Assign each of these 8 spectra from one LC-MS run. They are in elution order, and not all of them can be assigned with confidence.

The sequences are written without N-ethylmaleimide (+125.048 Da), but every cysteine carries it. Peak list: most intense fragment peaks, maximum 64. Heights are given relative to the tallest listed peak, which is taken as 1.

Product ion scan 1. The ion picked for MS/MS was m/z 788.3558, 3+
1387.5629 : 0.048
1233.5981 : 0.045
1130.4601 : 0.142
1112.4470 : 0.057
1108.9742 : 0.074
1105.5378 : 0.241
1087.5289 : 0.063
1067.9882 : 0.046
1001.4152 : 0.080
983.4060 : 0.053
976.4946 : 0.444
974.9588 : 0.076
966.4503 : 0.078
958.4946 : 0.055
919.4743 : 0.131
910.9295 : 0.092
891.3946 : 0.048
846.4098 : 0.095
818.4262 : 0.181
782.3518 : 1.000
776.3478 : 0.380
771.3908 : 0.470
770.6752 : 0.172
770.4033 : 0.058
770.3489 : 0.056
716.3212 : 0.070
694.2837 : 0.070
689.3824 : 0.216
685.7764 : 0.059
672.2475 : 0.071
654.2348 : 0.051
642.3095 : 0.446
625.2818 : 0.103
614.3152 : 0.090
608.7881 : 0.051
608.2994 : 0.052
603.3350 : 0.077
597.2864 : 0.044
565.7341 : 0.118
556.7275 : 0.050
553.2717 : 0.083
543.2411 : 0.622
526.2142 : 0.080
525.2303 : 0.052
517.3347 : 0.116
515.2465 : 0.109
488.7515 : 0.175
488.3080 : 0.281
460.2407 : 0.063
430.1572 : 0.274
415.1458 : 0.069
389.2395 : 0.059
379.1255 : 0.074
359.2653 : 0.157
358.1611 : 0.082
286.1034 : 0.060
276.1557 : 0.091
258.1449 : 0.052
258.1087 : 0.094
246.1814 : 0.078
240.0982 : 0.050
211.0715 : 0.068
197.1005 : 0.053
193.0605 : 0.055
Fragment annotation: y_2 276.1557, y_3 389.2395, y_4 517.3347, y_6 689.3824, y_7 818.4262, y_8 919.4743, y_8^2+ 460.2407, y_9 976.4946, y_9^2+ 488.7515, y_10 1105.5378, y_10^2+ 553.2717, y_11 1233.5981, y_15^2+ 846.4098, y_16^2+ 910.9295, y_17^2+ 974.9588, y_19^2+ 1067.9882, b_3 286.1034, b_4 415.1458, b_6 672.2475, b_9 1001.4152, b_10 1130.4601, b_10^2+ 565.7341, b_12 1387.5629, b_12^2+ 694.2837, b_20^2+ 1108.9742, y_2-18 258.1449, y_10-18 1087.5289, y_11-18^2+ 608.2994, y_11-17^2+ 608.7881, y_17-17^2+ 966.4503, b_2-18 211.0715, b_6-18 654.2348, b_9-18 983.4060, b_10-18 1112.4470, b_10-18^2+ 556.7275, b_12-17^2+ 685.7764, a_3 258.1087, EQEK internal 515.2465
Candidate sequences:
1) (ac)-EGGEQEKSNEQEGTEGDKIEK (fair, 80%)
Measured neutral mass: 2362.046 Da

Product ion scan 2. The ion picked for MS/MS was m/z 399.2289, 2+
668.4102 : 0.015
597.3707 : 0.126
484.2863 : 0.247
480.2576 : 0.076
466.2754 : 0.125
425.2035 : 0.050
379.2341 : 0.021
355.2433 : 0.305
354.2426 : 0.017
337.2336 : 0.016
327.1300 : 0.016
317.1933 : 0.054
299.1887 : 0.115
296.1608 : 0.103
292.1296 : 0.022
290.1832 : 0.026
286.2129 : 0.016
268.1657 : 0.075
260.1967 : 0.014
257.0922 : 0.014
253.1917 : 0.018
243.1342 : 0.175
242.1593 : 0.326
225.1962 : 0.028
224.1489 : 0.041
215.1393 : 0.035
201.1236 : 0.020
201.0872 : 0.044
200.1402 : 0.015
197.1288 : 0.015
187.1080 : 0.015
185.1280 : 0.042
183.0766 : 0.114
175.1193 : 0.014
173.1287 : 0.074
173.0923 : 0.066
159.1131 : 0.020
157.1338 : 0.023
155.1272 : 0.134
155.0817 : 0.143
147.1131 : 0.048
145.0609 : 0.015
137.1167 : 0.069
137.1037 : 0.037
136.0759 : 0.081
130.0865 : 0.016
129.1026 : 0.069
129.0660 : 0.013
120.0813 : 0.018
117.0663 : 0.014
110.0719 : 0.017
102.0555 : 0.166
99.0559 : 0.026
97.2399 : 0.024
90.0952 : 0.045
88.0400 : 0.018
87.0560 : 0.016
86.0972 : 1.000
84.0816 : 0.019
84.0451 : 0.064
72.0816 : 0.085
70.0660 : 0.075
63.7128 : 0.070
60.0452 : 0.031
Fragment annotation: y_1 155.1272, y_2 242.1593, y_3 355.2433, y_4 484.2863, y_5 597.3707, y_5^2+ 299.1887, y_6 668.4102, b_2 201.0872, y_1-18 137.1167, y_2-18 224.1489, y_3-18 337.2336, y_4-18 466.2754, y_5-18^2+ 290.1832, b_2-18 183.0766, b_3-18 296.1608, b_4-18 425.2035, a_1 102.0555, a_2 173.0923, AL-28 internal 157.1338, LS-28 internal 173.1287, AL internal 185.1280, LS internal 201.1236, LE-28 internal 215.1393, LE internal 243.1342, immonium S 60.0452, immonium E-18 84.0451, immonium L/I 86.0972
Candidate sequences:
1) EALELSK(+8) (firm, 99%)
Molecular formula: C28[13C]6H60N6[15N]2O13 | Monoisotopic mass: 796.4422 Da | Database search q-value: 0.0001 | Measured neutral mass: 796.443 Da

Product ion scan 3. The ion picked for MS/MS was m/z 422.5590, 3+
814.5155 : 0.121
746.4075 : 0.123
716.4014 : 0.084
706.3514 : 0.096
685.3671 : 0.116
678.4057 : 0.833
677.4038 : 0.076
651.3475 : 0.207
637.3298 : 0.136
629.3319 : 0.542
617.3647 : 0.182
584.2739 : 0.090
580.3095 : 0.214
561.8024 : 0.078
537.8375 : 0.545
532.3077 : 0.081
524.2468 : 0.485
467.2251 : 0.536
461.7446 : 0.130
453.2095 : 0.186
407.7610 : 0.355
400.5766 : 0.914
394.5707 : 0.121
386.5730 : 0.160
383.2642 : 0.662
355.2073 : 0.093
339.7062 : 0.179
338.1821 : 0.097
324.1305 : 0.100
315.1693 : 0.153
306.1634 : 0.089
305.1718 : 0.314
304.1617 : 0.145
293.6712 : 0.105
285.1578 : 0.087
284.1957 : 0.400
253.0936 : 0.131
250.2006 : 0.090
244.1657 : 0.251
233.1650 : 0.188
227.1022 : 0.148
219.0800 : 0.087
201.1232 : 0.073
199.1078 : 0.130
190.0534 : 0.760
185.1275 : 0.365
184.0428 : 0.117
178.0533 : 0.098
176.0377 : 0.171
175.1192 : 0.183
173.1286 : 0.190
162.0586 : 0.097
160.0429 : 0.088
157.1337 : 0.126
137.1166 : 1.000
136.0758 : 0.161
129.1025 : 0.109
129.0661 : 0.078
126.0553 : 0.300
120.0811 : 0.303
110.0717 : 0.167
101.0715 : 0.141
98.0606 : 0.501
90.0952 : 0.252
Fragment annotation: y_1 175.1192, y_2 304.1617, y_3 467.2251, y_4 580.3095, y_5 651.3475, b_6 685.3671, immonium Y 136.0758
Candidate sequences:
1) WKEAVALYER selected as M+1 (tentative, 60%)
Measured neutral mass: 1264.655 Da (M+1 peak)

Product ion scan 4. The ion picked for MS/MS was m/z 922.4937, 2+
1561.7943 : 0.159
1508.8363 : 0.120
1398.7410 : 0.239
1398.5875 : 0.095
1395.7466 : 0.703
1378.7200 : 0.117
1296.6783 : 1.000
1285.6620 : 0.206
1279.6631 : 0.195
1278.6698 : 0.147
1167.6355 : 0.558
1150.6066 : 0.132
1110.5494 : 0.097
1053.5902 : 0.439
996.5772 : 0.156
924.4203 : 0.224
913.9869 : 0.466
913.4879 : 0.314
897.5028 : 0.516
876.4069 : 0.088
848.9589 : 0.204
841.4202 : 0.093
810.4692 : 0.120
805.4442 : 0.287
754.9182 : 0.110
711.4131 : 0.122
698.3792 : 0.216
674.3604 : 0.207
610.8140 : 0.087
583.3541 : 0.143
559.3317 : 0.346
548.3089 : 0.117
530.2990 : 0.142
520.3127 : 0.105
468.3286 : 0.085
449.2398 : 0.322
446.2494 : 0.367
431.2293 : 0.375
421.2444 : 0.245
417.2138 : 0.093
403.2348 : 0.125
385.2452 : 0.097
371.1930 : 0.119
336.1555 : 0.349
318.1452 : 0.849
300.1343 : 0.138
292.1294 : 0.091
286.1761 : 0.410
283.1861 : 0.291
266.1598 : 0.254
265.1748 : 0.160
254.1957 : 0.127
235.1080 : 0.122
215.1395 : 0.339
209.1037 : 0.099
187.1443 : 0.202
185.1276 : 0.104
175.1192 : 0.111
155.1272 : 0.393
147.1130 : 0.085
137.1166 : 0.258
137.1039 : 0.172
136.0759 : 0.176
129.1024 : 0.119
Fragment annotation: y_1 155.1272, y_2 283.1861, y_3 446.2494, y_4 559.3317, y_5 674.3604, y_6 810.4692, y_7 897.5028, y_8 996.5772, y_9 1053.5902, y_10 1167.6355, y_11 1296.6783, y_12 1395.7466, y_12^2+ 698.3792, y_13 1508.8363, y_13^2+ 754.9182, y_14^2+ 805.4442, y_15^2+ 848.9589, b_2 235.1080, b_3 336.1555, b_4 449.2398, b_5 548.3089, b_12 1285.6620, b_13 1398.7410, b_14 1561.7943, y_1-18 137.1166, y_2-18 265.1748, y_2-17 266.1598, y_10-17 1150.6066, y_11-18 1278.6698, y_11-17 1279.6631, y_12-17 1378.7200, b_3-18 318.1452, b_4-18 431.2293, b_5-18 530.2990, a_4 421.2444, a_5 520.3127, parent-18^2+ 913.4879, parent-17^2+ 913.9869, TI-28 internal 187.1443, TI internal 215.1395, YQ internal 292.1294, immonium Y 136.0759
Candidate sequences:
1) FSTIVENGVSK(+8)DLYQK(+8) (firm, 99%)
Molecular formula: C70[13C]12H130N16[15N]4O27 | Monoisotopic mass: 1842.9698 Da | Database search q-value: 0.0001 | Measured neutral mass: 1842.973 Da

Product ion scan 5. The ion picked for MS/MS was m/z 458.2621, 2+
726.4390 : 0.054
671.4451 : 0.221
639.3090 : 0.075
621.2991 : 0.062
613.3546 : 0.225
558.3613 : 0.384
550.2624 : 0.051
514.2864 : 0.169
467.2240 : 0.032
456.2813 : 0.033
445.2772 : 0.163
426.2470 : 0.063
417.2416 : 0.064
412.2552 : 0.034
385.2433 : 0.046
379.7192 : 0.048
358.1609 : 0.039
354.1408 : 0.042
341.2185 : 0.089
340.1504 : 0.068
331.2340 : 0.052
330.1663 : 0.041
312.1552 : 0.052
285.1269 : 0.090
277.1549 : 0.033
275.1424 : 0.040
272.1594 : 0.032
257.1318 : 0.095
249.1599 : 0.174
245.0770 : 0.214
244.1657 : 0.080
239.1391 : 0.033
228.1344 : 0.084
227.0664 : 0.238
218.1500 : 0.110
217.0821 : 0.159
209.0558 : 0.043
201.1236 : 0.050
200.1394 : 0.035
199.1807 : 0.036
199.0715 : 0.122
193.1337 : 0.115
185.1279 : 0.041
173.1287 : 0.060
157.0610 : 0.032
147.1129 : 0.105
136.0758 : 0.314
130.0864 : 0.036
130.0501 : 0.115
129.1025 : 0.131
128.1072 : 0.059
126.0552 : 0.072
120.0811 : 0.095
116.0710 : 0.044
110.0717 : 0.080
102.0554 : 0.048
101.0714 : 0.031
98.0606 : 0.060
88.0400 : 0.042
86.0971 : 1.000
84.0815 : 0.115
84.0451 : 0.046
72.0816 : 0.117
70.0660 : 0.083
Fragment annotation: y_1 147.1129, y_2 218.1500, y_3 331.2340, y_4 445.2772, y_5 558.3613, y_6 671.4451, b_2 245.0770, b_3 358.1609, y_1-18 129.1025, y_1-17 130.0864, y_2-18 200.1394, y_2-17 201.1236, b_2-18 227.0664, b_3-18 340.1504, a_1 130.0501, a_2 217.0821, a_3 330.1663, IA internal 185.1279, IN internal 228.1344, LIN internal 341.2185, INIA internal 412.2552, immonium K-17 84.0815, immonium L/I 86.0971, immonium D 88.0400
Candidate sequences:
1) (ac)-DSLINIAK (fair, 80%)
Measured neutral mass: 914.510 Da

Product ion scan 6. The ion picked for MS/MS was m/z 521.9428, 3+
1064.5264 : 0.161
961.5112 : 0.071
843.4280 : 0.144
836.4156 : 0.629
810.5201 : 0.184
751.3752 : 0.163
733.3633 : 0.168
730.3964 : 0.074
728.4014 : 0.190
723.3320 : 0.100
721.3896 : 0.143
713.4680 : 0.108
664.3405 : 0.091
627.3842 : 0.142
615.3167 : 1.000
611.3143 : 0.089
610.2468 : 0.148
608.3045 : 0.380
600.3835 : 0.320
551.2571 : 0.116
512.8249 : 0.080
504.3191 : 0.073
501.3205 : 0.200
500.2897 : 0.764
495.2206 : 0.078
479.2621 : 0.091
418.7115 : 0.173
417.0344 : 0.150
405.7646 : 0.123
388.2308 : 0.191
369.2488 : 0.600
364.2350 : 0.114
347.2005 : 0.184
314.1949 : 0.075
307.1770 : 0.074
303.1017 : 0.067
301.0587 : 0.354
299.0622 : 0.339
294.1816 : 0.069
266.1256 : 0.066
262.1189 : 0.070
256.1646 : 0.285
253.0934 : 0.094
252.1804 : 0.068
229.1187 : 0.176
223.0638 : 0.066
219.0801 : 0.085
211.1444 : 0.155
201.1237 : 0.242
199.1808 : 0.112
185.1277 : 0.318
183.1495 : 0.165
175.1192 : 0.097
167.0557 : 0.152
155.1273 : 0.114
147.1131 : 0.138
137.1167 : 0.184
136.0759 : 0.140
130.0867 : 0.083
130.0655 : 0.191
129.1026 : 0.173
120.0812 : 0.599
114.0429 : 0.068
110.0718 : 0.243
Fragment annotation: y_1 185.1277, y_2 256.1646, y_3 369.2488, y_4 500.2897, y_5 615.3167, y_6 728.4014, y_7 843.4280, b_3 364.2350, b_4 479.2621, b_5 608.3045, b_6 721.3896, b_7 836.4156, b_7^2+ 418.7115, b_9 1064.5264, a_2 199.1808, ID-28 internal 201.1237, ID internal 229.1187, HD internal 253.0934, LHDE internal 495.2206, immonium H 110.0718
Candidate sequences:
1) ILHDEIDLDMLAR(+10) (firm, 99%)
Molecular formula: C61[13C]6H112N14[15N]4O22S | Monoisotopic mass: 1562.8002 Da | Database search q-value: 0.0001 | Measured neutral mass: 1562.807 Da

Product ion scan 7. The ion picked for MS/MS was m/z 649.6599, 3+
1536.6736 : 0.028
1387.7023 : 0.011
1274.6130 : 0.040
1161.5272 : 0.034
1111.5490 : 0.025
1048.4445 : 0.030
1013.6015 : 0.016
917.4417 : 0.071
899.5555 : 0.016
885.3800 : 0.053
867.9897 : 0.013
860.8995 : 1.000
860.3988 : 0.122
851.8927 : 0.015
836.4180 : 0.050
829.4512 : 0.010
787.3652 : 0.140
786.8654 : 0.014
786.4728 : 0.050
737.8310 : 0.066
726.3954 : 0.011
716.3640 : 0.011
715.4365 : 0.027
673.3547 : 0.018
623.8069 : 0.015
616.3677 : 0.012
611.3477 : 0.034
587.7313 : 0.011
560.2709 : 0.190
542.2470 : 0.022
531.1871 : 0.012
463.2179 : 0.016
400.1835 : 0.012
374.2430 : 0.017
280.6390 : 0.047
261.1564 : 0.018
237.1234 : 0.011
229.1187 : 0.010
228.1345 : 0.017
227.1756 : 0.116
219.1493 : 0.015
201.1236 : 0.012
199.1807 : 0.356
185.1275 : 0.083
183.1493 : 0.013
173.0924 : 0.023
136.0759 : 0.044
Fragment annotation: y_1 185.1275, y_3 463.2179, y_4 560.2709, y_4^2+ 280.6390, y_5 673.3547, y_6 836.4180, y_9^2+ 623.8069, y_10^2+ 737.8310, y_11^2+ 787.3652, y_12^2+ 860.8995, y_13^2+ 917.4417, b_2 227.1756, b_3 374.2430, b_8 1111.5490, b_9 1274.6130, b_10 1387.7023, y_12-18^2+ 851.8927, a_2 199.1807, immonium Y 136.0759
Candidate sequences:
1) LIFVCR(+10)EDYLPYDR(+10) (firm, 99%)
Molecular formula: C77[13C]12H131N13[15N]8O25S | Monoisotopic mass: 1945.9511 Da | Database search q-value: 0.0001 | Measured neutral mass: 1945.958 Da

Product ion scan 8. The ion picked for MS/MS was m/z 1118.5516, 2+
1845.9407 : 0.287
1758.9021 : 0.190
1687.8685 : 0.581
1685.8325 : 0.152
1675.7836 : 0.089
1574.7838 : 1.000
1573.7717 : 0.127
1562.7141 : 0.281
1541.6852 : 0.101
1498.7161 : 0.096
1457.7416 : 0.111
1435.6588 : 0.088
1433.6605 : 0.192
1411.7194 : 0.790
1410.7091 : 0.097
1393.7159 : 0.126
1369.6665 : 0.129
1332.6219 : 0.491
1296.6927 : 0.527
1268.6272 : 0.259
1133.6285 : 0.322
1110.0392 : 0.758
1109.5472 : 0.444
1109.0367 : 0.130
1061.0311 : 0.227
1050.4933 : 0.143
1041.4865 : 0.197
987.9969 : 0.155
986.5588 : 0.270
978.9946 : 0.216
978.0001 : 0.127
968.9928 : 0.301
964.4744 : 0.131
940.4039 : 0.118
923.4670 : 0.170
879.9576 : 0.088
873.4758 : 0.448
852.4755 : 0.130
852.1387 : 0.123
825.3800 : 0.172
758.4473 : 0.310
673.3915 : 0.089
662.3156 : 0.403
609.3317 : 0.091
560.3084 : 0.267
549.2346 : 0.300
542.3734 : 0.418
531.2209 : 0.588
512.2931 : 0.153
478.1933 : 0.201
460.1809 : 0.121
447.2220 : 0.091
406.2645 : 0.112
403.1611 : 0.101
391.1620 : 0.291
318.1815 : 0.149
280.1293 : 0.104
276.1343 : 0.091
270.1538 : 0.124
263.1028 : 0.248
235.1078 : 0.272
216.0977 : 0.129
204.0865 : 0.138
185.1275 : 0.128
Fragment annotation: y_2 270.1538, y_3 406.2645, y_4 542.3734, y_6 758.4473, y_7 873.4758, y_8 986.5588, y_9 1133.6285, y_10 1296.6927, y_11 1411.7194, y_12 1574.7838, y_13 1687.8685, y_14 1758.9021, y_14^2+ 879.9576, y_15 1845.9407, y_15^2+ 923.4670, y_17^2+ 1061.0311, b_2 263.1028, b_3 391.1620, b_4 478.1933, b_5 549.2346, b_6 662.3156, b_7 825.3800, b_8 940.4039, b_17^2+ 1041.4865, y_11-18 1393.7159, y_16-17^2+ 978.9946, b_4-18 460.1809, b_5-18 531.2209, a_2 235.1078, parent-18^2+ 1109.5472, parent-17^2+ 1110.0392, AL internal 185.1275, QS internal 216.0977, FQ internal 276.1343
Candidate sequences:
1) DFQSALYDYFIDTDK(+8)K(+8)DK(+8) (firm, 99%)
Molecular formula: C83[13C]18H146N16[15N]6O34 | Monoisotopic mass: 2235.0798 Da | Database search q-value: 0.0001 | Measured neutral mass: 2235.089 Da

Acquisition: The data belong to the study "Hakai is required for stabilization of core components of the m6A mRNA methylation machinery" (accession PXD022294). Sample origin: Drosophila melanogaster. Sample details: strain: S2R+; material: cells; silac mix: Hakai knockdown (heavy) vs lacZ control knockdown (light), forward. Enzyme: trypsin. Spectra were recorded on Q Exactive Plus using HCD fragmentation.